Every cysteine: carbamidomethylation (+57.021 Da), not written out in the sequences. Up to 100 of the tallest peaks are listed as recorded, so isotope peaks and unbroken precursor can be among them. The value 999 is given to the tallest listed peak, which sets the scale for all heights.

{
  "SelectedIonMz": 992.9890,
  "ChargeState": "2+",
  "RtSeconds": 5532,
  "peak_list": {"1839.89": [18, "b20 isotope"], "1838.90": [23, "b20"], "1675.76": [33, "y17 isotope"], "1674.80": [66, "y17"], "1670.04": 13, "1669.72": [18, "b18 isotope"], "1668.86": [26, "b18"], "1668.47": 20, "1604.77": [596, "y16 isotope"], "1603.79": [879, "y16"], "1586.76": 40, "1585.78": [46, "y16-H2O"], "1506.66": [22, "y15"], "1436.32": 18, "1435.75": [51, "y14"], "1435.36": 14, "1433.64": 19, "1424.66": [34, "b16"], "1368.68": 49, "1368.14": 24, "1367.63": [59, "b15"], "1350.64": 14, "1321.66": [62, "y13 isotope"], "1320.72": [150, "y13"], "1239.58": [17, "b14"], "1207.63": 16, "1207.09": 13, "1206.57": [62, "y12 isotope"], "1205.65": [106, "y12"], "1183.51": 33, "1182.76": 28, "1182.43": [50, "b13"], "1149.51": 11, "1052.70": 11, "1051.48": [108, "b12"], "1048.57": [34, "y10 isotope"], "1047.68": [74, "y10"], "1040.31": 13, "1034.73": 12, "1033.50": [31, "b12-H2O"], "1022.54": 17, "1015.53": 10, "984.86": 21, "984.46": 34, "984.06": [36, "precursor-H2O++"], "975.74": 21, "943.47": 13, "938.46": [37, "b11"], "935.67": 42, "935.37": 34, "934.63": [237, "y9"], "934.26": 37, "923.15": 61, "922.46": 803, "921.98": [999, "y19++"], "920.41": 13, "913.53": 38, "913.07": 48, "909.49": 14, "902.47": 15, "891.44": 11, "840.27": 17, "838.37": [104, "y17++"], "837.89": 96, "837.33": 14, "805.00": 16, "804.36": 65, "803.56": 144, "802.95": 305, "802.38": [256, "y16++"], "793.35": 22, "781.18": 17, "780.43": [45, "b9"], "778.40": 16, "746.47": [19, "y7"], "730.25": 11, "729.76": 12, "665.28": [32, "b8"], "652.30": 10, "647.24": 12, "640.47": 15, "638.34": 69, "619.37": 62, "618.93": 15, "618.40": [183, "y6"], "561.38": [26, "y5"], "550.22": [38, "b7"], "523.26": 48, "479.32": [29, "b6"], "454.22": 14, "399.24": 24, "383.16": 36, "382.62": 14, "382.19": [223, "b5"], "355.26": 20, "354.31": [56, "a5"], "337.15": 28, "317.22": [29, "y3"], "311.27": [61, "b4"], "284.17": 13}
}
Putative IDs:
- AAPAAPADDGTIMGQGPFGLK: 0.99
Mods: none | Monoisotopic mass: 1983.9724 Da | Explained intensity: 65% | From protein: Mitochondrial phosphate carrier protein (AB1Y20_000962, A0AB34K9N9) | Residues: 26-46 | Precursor neutral mass: 1983.963 Da | Termini: one end was not made by the enzyme

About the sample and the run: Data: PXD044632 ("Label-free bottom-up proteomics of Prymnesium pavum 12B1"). Sampled organism(s): Prymnesium parvum. Proteolysis was carried out with trypsin. The instrument was Orbitrap Fusion, and the fragmentation method was CID. Expect fragment mass errors of up to 0.5 m/z.